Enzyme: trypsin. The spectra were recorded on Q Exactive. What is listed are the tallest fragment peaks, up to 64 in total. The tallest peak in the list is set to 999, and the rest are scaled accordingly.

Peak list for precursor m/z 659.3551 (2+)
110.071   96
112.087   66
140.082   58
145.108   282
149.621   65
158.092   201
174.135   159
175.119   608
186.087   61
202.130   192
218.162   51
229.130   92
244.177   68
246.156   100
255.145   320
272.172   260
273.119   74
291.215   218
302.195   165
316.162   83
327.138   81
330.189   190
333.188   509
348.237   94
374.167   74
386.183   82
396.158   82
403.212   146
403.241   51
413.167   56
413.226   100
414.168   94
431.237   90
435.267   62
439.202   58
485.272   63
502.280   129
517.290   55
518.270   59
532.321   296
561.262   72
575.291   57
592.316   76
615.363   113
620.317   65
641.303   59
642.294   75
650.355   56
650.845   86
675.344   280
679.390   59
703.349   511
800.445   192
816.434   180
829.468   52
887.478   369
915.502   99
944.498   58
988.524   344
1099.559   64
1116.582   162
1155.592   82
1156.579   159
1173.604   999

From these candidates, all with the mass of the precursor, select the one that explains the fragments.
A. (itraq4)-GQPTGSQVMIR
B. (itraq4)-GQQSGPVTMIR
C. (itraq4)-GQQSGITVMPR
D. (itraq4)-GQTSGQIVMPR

Answer: D

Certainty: near certain
Labelled peaks:
112.09,imm. R-NH3
145.11,cleaved tag
158.09,y1-NH3
174.14,a1
175.12,y1
186.09,int. GQ
202.13,b1
255.15,y2-NH3
272.17,y2
273.12,int. SGQ
302.20,a2
330.19,b2
374.17,int. QTSG
386.18,y3-NH3
403.21,y3
403.24,a3
413.23,b3-H2O
431.24,b3
502.28,y4
518.27,b4
575.29,b5
615.36,y5
650.36,prec-H2O++
650.85,prec-NH3++
703.35,b6
800.45,y7
816.43,b7
887.48,y8
915.50,b8
988.52,y9
1099.56,y10-NH3
1116.58,y10